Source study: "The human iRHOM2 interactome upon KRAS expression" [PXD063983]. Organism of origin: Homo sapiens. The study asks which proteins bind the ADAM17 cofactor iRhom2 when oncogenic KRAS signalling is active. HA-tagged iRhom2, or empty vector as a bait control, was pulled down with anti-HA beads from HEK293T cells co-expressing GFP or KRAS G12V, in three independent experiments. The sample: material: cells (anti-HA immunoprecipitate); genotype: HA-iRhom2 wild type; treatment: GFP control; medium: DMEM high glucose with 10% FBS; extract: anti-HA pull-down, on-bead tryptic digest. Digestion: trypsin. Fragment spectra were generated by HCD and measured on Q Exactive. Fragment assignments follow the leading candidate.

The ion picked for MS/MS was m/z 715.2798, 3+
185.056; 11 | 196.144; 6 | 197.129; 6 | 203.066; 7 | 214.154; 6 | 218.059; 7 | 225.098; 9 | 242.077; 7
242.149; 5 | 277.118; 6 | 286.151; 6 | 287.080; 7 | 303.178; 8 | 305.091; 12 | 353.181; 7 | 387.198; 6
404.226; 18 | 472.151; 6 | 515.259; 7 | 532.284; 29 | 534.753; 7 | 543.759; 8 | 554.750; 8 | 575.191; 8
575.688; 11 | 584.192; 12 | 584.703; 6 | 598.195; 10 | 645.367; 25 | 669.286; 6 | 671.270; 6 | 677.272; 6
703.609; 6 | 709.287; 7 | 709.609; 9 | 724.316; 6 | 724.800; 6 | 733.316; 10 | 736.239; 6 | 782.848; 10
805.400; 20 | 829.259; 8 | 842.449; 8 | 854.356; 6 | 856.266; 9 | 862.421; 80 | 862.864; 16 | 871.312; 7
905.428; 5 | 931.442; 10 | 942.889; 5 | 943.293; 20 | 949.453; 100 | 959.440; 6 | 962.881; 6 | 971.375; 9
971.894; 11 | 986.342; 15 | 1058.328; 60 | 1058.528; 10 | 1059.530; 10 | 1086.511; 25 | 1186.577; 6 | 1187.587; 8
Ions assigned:
mz,ion
185.06,b2-H2O
203.07,b2
214.15,int(IQ-CO)
218.06,int(GC(+57.02))
225.10,int(HS)
242.08,b3-H2O
242.15,int(IQ)
286.15,y2-NH3
287.08,int(SGC(+57.02)-H2O)
303.18,y2
305.09,int(SGC(+57.02))
387.20,y3-NH3
404.23,y3
515.26,y4-NH3
532.28,y4
534.75,y9-H2O++
543.76,y9++
598.20,b10++
645.37,y5
669.29,y11++
709.61,precursor-NH3+++
724.32,y12-H2O++
724.80,y12-NH3++
733.32,y12++
782.85,y13++
805.40,y6
854.36,y14-NH3++
862.42,y7
862.86,y14++
931.44,y8-H2O
949.45,y8
962.88,y16-NH3++
1058.33,b9
1086.51,y9
Proposed sequence: DSGC(+57.02)C(+57.02)VQNDHSGC(+57.02)IQTQR plus a sodium ion in place of a proton (+21.982 Da), site not determined
Estimated confidence: high, 90%
Protein: Inactive rhomboid protein 2 (RHBDF2, Q6PJF5)
Residues: 496-513
Taxon: Homo sapiens
Precursor neutral mass: 2142.818 Da